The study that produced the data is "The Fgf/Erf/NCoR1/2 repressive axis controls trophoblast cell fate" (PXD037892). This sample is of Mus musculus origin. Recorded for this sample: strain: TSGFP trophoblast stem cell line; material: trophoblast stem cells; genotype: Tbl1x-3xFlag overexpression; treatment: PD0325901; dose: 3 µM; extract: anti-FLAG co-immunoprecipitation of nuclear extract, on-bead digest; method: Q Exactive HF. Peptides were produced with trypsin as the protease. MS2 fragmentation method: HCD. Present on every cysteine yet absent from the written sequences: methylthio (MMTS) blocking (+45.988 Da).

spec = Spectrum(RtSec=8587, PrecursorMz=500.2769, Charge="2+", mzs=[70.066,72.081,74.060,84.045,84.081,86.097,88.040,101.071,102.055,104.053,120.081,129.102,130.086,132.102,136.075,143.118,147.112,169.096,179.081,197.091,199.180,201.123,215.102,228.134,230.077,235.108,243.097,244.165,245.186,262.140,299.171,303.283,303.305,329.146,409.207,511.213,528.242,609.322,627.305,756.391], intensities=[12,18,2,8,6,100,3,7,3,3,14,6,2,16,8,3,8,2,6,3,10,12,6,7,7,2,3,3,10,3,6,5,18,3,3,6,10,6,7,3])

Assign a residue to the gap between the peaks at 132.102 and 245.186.
The residue mass of leucine or isoleucine (L/I) is 113.084, which matches the gap of 113.084.

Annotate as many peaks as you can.
132.102 -> y1; 245.186 -> y2; 230.077 -> b2; 329.146 -> b3; 528.242 -> b5; 627.305 -> b6; 511.213 -> b5-NH3; 88.040 -> a1; 228.134 -> internal VQ; 299.171 -> internal VQA; 72.081 -> immonium V; 84.045 -> immonium Q-NH3; 86.097 -> immonium L/I; 101.071 -> immonium Q

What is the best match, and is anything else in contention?
DNVQAVQLL
Chance of being right: 99%